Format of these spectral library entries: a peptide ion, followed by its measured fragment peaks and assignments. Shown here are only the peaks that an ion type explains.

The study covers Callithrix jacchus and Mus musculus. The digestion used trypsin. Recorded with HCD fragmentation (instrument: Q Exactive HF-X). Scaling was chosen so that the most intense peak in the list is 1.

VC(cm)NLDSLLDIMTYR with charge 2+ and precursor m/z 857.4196
136.076: 0.44 [imm Y];
175.119: 0.45 [y1+];
183.112: 0.14 [SL-H2O internal];
200.139: 0.29 [NL-CO internal];
201.123: 0.15 [SL internal];
228.134: 0.32 [NL internal];
233.095: 0.75 [a2+];
261.089: 0.68 [b2+];
276.065: 0.47 [C(cm)N internal];
338.180: 0.19 [y2+];
375.127: 0.58 [b3+];
389.148: 0.14 [C(cm)NL internal];
439.228: 0.37 [y3+];
460.221: 0.15 [a4+];
488.216: 0.14 [b4+];
570.265: 0.42 [y4+];
683.353: 0.76 [y5+];
798.378: 0.79 [y6+];
911.461: 0.92 [y7+];
1024.546: 0.34 [y8+];
1111.578: 0.74 [y9+];
1226.609: 1.00 [y10+];
1339.675: 0.23 [y11+];
1453.714: 0.21 [y12+]
P(correct): 90%

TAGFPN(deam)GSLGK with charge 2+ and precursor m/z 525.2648
74.061: 0.13 [a1+];
84.081: 0.17 [imm K-NH3];
86.097: 1.00 [imm L/I];
101.071: 0.13 [AG-CO internal];
120.081: 0.41 [imm F];
129.066: 0.04 [AG internal];
129.102: 0.28 [y1-H2O+];
130.086: 0.11 [y1-NH3+];
143.118: 0.05 [LG-CO internal];
145.097: 0.38 [a2+];
147.113: 0.18 [y1+];
171.112: 0.04 [LG internal];
173.092: 0.34 [b2+];
201.124: 0.04 [SL internal];
204.134: 0.04 [y2+];
230.113: 0.36 [b3+];
258.145: 0.03 [GSL internal];
270.109: 0.04 [PN(deam)G internal];
337.181: 0.06 [y7++];
461.272: 0.07 [y5+];
516.750: 0.06 [precursor-NH3++];
576.298: 0.08 [y6+];
655.341: 0.07 [y7-H2O+];
673.350: 0.45 [y7+];
877.439: 0.07 [y9+]
P(correct): 99%